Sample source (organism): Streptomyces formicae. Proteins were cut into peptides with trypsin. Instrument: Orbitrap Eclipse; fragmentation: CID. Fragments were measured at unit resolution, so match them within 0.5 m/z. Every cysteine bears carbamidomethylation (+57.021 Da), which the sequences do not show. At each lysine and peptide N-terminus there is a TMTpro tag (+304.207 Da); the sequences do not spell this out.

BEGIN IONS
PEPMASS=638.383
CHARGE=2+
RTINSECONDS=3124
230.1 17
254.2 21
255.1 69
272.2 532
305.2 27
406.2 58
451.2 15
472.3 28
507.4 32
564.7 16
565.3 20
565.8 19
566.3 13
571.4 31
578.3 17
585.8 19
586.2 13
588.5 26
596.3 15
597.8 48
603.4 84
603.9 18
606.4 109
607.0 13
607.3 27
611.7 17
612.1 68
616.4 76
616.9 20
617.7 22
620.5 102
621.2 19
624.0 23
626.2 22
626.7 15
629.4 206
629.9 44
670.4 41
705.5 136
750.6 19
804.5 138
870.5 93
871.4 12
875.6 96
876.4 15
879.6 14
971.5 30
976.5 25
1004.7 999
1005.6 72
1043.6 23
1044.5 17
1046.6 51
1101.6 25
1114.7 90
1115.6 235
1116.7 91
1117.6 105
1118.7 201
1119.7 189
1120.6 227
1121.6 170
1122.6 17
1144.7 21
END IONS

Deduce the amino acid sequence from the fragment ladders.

For the precursor at m/z 638.383 in charge state 2+, the neutral mass is 1274.751 Da.

y ions, from the C-terminus, starting at water plus a proton (19.018):
y2 272.2: +253.2 = possibly P + R
y4 472.3: +200.1 = possibly A + E, or L/I + S, or T + V
y5 571.4: +99.1 = V
y6 670.4: +99.0 = V
y8 870.5: +200.1 = possibly A + E, or L/I + S, or T + V
Last y ion to MH+: 405.3 = T with the terminal +304.21

Here is the b series, read from the N-terminus and starting from a proton (1.007):
b1 406.2: +405.2 = T with the terminal +304.21
b2 507.4: +101.2 = T
b3 606.4: +99.0 = V
b4 705.5: +99.1 = V
b5 804.5: +99.0 = V
b6 875.6: +71.1 = A
b7 1004.7: +129.1 = E
b8 1101.6: +96.9 = P
Subtracting water and the last b ion from MH+: 156.1 = R

The peptide that matches is TTVVVAEPR, with a calculated mass of 1274.752 Da.

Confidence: 99%
Peak assignments:
254.2  y_2-H2O
255.1  y_2-NH3
272.2  y_2
406.2  b_1
472.3  y_4
507.4  b_2
571.4  y_5
588.5  b_3-H2O
606.4  b_3
629.4  parent-H2O 2+
670.4  y_6
705.5  b_4
804.5  b_5
870.5  y_8
871.4  y_8 M+1
875.6  b_6
876.4  b_6 M+1
976.5  a_7
1004.7  b_7
1005.6  b_7 M+1
1101.6  b_8